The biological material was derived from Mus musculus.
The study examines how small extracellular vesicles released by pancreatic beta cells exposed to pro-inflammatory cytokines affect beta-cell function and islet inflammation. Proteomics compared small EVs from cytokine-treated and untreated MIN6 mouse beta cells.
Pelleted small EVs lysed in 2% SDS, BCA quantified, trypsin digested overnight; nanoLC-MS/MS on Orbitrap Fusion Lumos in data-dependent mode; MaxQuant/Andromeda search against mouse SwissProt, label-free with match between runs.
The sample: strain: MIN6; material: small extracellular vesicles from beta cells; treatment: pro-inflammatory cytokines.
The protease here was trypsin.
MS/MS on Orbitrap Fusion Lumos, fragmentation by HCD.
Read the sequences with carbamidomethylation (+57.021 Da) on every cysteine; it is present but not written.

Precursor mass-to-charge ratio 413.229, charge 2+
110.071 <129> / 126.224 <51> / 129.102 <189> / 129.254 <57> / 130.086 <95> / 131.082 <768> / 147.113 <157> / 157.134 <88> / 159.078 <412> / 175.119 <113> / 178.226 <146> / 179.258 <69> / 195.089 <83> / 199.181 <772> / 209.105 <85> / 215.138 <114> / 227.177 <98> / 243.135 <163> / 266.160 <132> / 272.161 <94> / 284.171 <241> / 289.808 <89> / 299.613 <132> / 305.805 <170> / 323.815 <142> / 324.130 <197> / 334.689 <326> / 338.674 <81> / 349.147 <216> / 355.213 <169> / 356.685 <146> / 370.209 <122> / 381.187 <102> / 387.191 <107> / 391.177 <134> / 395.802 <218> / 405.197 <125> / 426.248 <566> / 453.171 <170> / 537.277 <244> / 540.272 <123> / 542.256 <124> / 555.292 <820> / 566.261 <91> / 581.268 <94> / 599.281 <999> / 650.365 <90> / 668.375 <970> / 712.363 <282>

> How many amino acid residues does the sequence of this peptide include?
Residue count: 7.

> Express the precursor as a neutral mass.
The value is 824.443 Da, the product of (m/z − 1.00728) and 2.

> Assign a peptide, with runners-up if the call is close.
LIGHEEK - 98%

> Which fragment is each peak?
147.113 y1+; 405.197 y3+; 542.256 y4+; 599.281 y5+; 712.363 y6+; 356.685 y6++; 227.177 b2+; 129.102 y1-H2O+; 130.086 y1-NH3+; 387.191 y3-H2O+; 581.268 y5-H2O+; 199.181 a2+; 324.130 int. GHE; 453.171 int. GHEE; 110.071 imm. H
Probably mixed in: SALEAAHK, 2+, precursor 413.73. Ions: 159.078 b2+; 272.161 b3+; 284.171 y2+; 426.248 y4+; 555.292 y5+; 668.375 y6+